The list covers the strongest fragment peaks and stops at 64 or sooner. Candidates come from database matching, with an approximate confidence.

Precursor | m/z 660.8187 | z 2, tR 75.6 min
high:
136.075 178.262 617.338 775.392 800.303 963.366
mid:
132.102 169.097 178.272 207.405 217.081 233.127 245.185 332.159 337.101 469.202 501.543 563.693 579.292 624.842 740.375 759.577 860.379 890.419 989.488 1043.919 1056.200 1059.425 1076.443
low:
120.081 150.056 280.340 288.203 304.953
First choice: SEDPDQQYLIL 99%
Modifications: none
Mass error: -1.3 ppm
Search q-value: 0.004
Source protein: Vacuolar protein sorting-associated protein 35 (VPS35, A0A2I3N7E6)
Protein positions: 500-510
Neutral mass: 1319.623 Da
Residues the ladder does not order: S1-E2, D3-Q7
Peaks accounted for: 136.075 -> imm. Y, 963.366 -> b8, 800.303 -> b7, 245.185 -> y2, 1076.443 -> b9, 217.081 -> b2, 469.202 -> PDQQ internal, 132.102 -> y1, 1059.425 -> b9-NH3

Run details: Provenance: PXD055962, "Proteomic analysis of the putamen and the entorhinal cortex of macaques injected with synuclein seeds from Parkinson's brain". Putamen and entorhinal cortex patches lysed in RIPA; 5 µg protein short SDS-PAGE, in-gel trypsin digestion, peptide extraction; label-free LC-MS/MS on Orbitrap Fusion Lumos. Experimental condition: organism: Papio (baboon). The protein sample was treated with trypsin for digestion. Fragmentation: HCD; instrument: Orbitrap Fusion Lumos.